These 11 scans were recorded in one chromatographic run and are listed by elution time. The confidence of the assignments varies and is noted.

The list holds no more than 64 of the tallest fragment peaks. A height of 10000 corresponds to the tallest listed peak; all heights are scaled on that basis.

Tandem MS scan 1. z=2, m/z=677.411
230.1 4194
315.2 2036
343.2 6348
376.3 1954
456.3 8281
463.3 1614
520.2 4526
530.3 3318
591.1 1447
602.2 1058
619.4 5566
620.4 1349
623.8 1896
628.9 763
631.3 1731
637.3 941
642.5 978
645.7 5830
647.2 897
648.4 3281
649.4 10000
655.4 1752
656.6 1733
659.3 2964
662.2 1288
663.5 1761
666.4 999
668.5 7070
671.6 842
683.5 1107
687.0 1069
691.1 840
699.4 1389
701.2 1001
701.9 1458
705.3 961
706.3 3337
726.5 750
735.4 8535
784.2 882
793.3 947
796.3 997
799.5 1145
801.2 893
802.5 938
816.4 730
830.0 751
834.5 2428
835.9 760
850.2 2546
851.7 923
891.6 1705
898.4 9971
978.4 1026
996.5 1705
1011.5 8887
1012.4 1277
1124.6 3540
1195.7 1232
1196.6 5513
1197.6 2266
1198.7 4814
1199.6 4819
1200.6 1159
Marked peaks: 376.3 is y1, 463.3 is y2, 520.2 is y3, 648.4 is y4, 735.4 is y5, 898.4 is y6, 1011.5 is y7, 343.2 is b1, 456.3 is b2, 619.4 is b3, 706.3 is b4, 834.5 is b5, 891.6 is b6, 978.4 is b7, 631.3 is y4-17, 816.4 is b5-18, 315.2 is a1, 668.5 is precursor-18^2+, 620.4 is b3 isotope, 1012.4 is y7 isotope
Likeliest peptide: (+229.16)-LLYSQGSK(+229.16)
How sure: 0.99
Other possibilities: n/a
Matched intensity: 48% | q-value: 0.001 | Taxon: Homo sapiens | Order not fixed by the main ion series: none

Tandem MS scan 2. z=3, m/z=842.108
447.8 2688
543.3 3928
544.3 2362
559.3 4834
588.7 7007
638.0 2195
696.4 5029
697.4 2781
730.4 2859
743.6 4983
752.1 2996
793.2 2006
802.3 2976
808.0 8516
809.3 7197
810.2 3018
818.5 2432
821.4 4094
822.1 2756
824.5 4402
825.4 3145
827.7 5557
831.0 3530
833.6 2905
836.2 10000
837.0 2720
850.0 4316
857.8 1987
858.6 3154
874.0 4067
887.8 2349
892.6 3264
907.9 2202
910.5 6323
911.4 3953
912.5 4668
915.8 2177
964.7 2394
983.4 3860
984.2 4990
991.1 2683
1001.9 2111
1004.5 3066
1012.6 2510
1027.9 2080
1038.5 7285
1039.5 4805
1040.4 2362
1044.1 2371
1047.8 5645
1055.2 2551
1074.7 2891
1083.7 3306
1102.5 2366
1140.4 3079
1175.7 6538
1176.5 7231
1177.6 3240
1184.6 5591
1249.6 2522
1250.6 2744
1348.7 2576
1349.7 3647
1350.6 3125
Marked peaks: 559.3 is y5, 696.4 is y6, 809.3 is y7, 910.5 is y8, 1039.5 is y9, 1176.5 is y10, 588.7 is y10^2+, 1083.7 is y19^2+, 543.3 is b3, 1102.5 is b8, 1249.6 is b9, 1348.7 is b10, 743.6 is b11^2+, 808.0 is b12^2+, 858.6 is b13^2+, 983.4 is b15^2+, 1140.4 is b18^2+, 1175.7 is b19^2+, 1047.8 is b16^2+ or y18^2+, 836.2 is precursor-18^3+, 697.4 is y6 isotope, 810.2 is y7 isotope, 911.4 is y8 isotope, 1040.4 is y9 isotope, 1177.6 is y10 isotope
Likeliest peptide: (+229.16)-EAIVNSC(+57.02)VFVHQ(+0.98)TLHQANAR
How sure: 0.70
Other possibilities: (+229.16)-EAIVNSC(+57.02)VFVHQTLHQANAR as its M+1 isotope [0.10]
Taxon: Homo sapiens

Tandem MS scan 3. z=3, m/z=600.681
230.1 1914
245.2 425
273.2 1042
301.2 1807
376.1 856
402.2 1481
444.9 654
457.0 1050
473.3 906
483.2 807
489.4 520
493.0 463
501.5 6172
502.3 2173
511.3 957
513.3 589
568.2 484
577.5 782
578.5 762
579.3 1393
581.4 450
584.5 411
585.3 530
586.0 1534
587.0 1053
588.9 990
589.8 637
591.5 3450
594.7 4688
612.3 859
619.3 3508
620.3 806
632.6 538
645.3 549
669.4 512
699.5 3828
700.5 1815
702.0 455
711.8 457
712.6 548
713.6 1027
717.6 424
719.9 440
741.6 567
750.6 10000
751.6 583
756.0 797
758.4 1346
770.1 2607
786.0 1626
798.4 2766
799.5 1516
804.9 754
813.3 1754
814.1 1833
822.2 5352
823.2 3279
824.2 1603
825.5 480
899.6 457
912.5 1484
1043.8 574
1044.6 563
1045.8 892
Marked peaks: 619.3 is y5, 444.9 is y7^2+, 501.5 is y8^2+, 645.3 is y11^2+, 702.0 is y12^2+, 750.6 is y13^2+, 301.2 is b1, 511.3 is b3, 612.3 is b4, 669.4 is b5, 798.4 is b6, 912.5 is b7, 457.0 is b7^2+, 513.3 is b8^2+, 591.5 is b9^2+, 713.6 is b11^2+, 770.1 is b12^2+, 813.3 is b13^2+, 245.2 is y2-17, 758.4 is y6-17, 586.0 is y10-18^2+, 273.2 is a1, 483.2 is a3, 620.3 is y5 isotope, 799.5 is b6 isotope
Likeliest peptide: (+229.16)-APITGENIRPFISR
How sure: 0.99
Other possibilities: n/a
Matched intensity: 50% | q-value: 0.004 | Taxon: Homo sapiens | Order not fixed by the main ion series: P10-F11

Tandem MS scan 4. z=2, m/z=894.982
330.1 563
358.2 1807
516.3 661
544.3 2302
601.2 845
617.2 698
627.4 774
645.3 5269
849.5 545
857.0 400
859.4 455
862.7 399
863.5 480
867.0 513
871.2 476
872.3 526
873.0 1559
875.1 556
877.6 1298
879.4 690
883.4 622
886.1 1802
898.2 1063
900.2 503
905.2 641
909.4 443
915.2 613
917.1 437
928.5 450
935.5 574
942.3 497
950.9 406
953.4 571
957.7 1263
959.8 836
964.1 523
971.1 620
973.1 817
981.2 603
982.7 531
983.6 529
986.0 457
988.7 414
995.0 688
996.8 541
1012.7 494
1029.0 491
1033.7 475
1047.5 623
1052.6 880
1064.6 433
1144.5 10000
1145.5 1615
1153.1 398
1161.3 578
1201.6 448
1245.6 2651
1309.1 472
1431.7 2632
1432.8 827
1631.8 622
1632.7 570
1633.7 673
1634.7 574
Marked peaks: 1047.5 is y9, 1144.5 is y10, 1245.6 is y11, 1431.7 is y12, 358.2 is b1, 544.3 is b2, 645.3 is b3, 953.4 is b6, 1052.6 is b7, 627.4 is b3-18, 935.5 is b6-18, 516.3 is a2, 886.1 is precursor-18^2+, 1145.5 is y10 isotope, 1432.8 is y12 isotope
Likeliest peptide: (+229.16)-QWTPPNVQLTGYR
How sure: 0.99
Other possibilities: n/a
Matched intensity: 53% | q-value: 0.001 | Taxon: Homo sapiens | Order not fixed by the main ion series: P5-N6, Q8-R13

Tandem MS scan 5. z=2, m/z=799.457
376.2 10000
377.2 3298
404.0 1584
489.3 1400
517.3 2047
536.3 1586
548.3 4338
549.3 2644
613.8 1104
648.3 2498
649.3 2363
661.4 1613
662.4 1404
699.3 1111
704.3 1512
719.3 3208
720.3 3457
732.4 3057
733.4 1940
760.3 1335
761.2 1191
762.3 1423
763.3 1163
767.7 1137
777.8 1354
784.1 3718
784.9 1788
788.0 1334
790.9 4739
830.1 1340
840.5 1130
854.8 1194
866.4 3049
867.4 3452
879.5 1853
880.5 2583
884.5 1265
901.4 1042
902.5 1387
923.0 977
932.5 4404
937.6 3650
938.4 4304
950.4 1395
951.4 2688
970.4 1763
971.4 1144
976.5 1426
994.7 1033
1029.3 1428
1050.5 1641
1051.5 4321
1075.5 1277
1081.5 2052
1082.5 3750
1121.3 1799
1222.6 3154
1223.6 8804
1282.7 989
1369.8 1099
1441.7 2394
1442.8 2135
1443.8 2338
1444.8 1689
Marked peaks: 548.3 is y3, 661.4 is y4, 732.4 is y5, 879.5 is y6, 950.4 is y7, 1081.5 is y8, 517.3 is b3, 648.3 is b4, 719.3 is b5, 866.4 is b6, 937.6 is b7, 1050.5 is b8, 1222.6 is b10, 489.3 is a3, 376.2 is y1 or a2, 790.9 is precursor-18^2+
Likeliest peptide: (+229.16)-SSIMAFAIGN(+0.98)K(+229.16)
How sure: 0.98
Other possibilities: n/a
Matched intensity: 33% | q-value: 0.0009 | Taxon: Homo sapiens | Order not fixed by the main ion series: S1-I3, G9-N10

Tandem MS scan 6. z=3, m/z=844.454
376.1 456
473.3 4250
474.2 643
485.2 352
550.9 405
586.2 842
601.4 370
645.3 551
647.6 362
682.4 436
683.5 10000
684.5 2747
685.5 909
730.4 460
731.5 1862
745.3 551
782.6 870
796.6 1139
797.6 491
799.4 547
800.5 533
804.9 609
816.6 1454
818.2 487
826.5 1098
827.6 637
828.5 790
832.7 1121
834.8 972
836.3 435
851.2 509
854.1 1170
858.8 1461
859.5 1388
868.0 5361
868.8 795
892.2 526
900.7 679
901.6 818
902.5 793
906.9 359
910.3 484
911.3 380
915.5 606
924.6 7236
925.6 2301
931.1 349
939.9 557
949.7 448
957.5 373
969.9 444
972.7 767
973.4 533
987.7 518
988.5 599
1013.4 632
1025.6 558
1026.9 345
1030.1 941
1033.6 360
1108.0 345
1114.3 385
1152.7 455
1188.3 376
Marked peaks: 376.1 is y1, 473.3 is y2, 683.5 is y4, 796.6 is y5, 987.7 is b6, 868.0 is b12^2+, 924.6 is b13^2+, 858.8 is b12-18^2+, 586.2 is b3 or y3, 474.2 is y2 isotope, 684.5 is y4 isotope, 797.6 is y5 isotope
Likeliest peptide: (+229.16)-IQDWQSMYQSTHIPIPK(+229.16) as its M+1 isotope
How sure: 0.65
Other possibilities: (+229.16)-IQDWQSMYQ(+0.98)STHIPIPK(+229.16) [0.15]
Deamidation and a 13C precursor both add about 1 Da.

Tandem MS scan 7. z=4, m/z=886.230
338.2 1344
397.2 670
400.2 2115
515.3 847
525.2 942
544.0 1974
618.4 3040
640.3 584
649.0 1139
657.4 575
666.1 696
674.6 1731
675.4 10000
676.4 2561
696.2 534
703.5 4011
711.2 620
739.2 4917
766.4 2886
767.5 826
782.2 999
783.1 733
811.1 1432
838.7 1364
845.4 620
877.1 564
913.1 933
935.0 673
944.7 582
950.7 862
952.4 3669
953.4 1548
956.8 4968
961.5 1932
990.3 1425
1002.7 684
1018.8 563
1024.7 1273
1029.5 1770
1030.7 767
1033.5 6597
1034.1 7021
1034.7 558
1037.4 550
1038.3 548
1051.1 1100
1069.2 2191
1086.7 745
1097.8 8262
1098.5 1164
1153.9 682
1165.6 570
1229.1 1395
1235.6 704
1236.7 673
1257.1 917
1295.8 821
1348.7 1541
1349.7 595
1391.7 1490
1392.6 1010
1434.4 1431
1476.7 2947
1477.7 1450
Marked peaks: 1029.5 is y8, 515.3 is y8^2+, 1086.7 is y9, 544.0 is y9^2+, 649.0 is y11^2+, 811.1 is y15^2+, 1033.5 is y19^2+, 1069.2 is y20^2+, 1097.8 is y21^2+, 1153.9 is y22^2+, 1295.8 is y25^2+, 400.2 is b2, 766.4 is b6, 952.4 is b8, 1235.6 is b11, 618.4 is b11^2+, 1348.7 is b12, 703.5 is b13^2+, 1476.7 is b14, 961.5 is b18^2+, 990.3 is b19^2+, 1229.1 is b24^2+, 1257.1 is b25^2+, 1024.7 is y19-18^2+, 1037.4 is a9, 767.5 is b6 isotope, 953.4 is b8 isotope, 1030.7 is y8 isotope, 1236.7 is b11 isotope, 1349.7 is b12 isotope, 1477.7 is b14 isotope
Likeliest peptide: (+229.16)-GIP(+15.99)GPVGEP(+15.99)GLLGAP(+15.99)GQM(+15.99)GPP(+15.99)GPLGP(+15.99)SGLP(+15.99)GLK(+229.16)
How sure: 0.30
Other possibilities: n/a

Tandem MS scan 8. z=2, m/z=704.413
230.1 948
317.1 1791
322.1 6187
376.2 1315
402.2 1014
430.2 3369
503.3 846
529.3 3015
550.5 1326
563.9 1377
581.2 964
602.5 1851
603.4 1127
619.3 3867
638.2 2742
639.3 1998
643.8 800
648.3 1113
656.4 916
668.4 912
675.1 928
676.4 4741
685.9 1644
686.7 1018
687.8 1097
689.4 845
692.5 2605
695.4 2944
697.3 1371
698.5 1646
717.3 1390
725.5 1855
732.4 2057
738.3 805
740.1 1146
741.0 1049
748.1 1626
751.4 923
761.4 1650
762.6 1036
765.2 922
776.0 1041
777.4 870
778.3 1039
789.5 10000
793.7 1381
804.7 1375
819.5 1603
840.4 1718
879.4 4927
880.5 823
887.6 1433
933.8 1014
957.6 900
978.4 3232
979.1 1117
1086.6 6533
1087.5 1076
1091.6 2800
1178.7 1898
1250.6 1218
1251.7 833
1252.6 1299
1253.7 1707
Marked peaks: 322.1 is y2, 619.3 is y5, 732.4 is y6, 879.4 is y7, 978.4 is y8, 1091.6 is y9, 317.1 is b1, 430.2 is b2, 529.3 is b3, 676.4 is b4, 789.5 is b5, 957.6 is b7, 1086.6 is b8, 402.2 is a2, 648.3 is a4, 695.4 is precursor-18^2+, 880.5 is y7 isotope, 1087.5 is b8 isotope
Likeliest peptide: (+229.16)-SLVFIPAEFR
How sure: 0.99
Other possibilities: n/a
Matched intensity: 50% | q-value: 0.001 | Taxon: Homo sapiens | Order not fixed by the main ion series: P6-A7, F9-R10

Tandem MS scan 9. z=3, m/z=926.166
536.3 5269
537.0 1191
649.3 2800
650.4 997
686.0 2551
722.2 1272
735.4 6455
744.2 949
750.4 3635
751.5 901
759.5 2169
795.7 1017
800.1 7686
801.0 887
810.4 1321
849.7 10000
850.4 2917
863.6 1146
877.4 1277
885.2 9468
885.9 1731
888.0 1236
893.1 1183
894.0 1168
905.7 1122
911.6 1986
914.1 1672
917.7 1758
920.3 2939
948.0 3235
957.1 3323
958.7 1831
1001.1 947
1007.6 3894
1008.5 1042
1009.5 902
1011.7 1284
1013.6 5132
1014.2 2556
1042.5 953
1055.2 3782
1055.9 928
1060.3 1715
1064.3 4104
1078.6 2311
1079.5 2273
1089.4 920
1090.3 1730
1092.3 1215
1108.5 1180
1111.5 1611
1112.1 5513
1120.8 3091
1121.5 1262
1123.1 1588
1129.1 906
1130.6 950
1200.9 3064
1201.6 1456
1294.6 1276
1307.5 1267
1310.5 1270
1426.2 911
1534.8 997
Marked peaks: 536.3 is y2, 649.3 is y3, 750.4 is y4, 863.6 is y5, 1007.6 is y7, 1078.6 is y8, 877.4 is b5, 686.0 is b9^2+, 735.4 is b10^2+, 800.1 is b11^2+, 849.7 is b12^2+, 885.2 is b13^2+, 957.1 is b15^2+, 1013.6 is b16^2+, 1064.3 is b17^2+, 1120.8 is b18^2+, 1200.9 is b19^2+, 948.0 is b15-18^2+, 650.4 is y3 isotope, 751.5 is y4 isotope, 1008.5 is y7 isotope
Likeliest peptide: (+229.16)-AYWQVHLDQVEVASGLTLC(+57.02)K(+229.16) as its M+1 isotope
How sure: 0.90
Other possibilities: n/a
Matched intensity: 55% | Taxon: Homo sapiens | Order not fixed by the main ion series: A1-V5, H6-Q9, S14-G15

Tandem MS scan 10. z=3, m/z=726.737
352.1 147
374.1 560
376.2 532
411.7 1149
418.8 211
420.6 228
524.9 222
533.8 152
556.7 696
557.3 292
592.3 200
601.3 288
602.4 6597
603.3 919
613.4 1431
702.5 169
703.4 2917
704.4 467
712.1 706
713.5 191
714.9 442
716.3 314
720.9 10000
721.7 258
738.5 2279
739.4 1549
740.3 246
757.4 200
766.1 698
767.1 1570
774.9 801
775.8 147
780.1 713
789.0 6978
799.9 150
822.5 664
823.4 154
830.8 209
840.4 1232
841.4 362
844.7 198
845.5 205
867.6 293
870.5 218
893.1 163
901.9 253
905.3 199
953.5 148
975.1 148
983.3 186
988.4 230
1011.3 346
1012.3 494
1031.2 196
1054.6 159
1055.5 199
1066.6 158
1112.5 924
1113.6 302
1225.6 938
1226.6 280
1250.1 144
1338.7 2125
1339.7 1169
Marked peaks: 376.2 is y1, 602.4 is y3, 703.4 is y4, 840.4 is y5, 420.6 is y5^2+, 592.3 is b4, 1112.5 is b8, 556.7 is b8^2+, 1225.6 is b9, 613.4 is b9^2+, 1338.7 is b10, 738.5 is b11^2+, 789.0 is b12^2+, 901.9 is b14^2+, 822.5 is y5-18, 524.9 is y7-18^2+, 603.3 is y3 isotope, 704.4 is y4 isotope, 823.4 is y5-18 isotope, 841.4 is y5 isotope, 1113.6 is b8 isotope, 1226.6 is b9 isotope, 1339.7 is b10 isotope
Likeliest peptide: (+229.16)-GFSAFPFELLHTPEK(+229.16)
How sure: 0.99
Other possibilities: n/a
Matched intensity: 56% | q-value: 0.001 | Taxon: Homo sapiens | Order not fixed by the main ion series: G1-A4, F5-E8, P13-E14

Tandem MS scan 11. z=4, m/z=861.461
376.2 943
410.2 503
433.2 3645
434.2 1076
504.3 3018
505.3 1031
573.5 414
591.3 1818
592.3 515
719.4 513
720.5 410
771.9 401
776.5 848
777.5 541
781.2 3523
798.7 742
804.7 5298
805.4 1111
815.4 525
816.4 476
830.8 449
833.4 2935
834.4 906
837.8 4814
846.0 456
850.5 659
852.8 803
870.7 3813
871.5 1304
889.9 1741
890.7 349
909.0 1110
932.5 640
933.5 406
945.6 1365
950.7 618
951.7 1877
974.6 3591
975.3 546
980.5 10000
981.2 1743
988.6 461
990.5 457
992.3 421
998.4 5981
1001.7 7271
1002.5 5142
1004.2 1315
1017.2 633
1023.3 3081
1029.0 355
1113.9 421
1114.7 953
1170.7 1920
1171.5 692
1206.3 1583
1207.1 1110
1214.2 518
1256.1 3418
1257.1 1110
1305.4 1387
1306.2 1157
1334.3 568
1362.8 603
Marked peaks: 376.2 is y1, 433.2 is y2, 504.3 is y3, 591.3 is y4, 719.4 is y5, 776.5 is y6, 833.4 is y7, 932.5 is y8, 830.8 is b13^2+, 1001.7 is b16^2+, 1170.7 is b19^2+, 1206.3 is b20^2+, 1256.1 is b21^2+, 1305.4 is b22^2+, 815.4 is y7-18, 434.2 is y2 isotope, 505.3 is y3 isotope, 592.3 is y4 isotope, 834.4 is y7 isotope, 933.5 is y8 isotope
Likeliest peptide: (+229.16)-LQDAFSSIGQSC(+57.02)HLDLPQIAVVGGQSAGK(+229.16) as its M+1 isotope
How sure: 0.75
Other possibilities: (+229.16)-LQ(+0.98)DAFSSIGQSC(+57.02)HLDLPQIAVVGGQSAGK(+229.16) [0.05]; (+229.16)-LQDAFSSIGQ(+0.98)SC(+57.02)HLDLPQIAVVGGQSAGK(+229.16) [0.05]
Taxon: Homo sapiens

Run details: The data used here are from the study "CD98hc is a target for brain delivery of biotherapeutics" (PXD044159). This sample is of Homo sapiens origin. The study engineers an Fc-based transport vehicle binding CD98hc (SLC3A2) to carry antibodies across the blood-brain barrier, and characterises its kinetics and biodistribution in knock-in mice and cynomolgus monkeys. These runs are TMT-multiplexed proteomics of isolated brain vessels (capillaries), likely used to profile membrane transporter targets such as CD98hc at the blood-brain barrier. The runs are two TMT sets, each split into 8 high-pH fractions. enzyme=trypsin. Acquisition: CID on Orbitrap Fusion. Fragment m/z values are accurate only to about 0.5.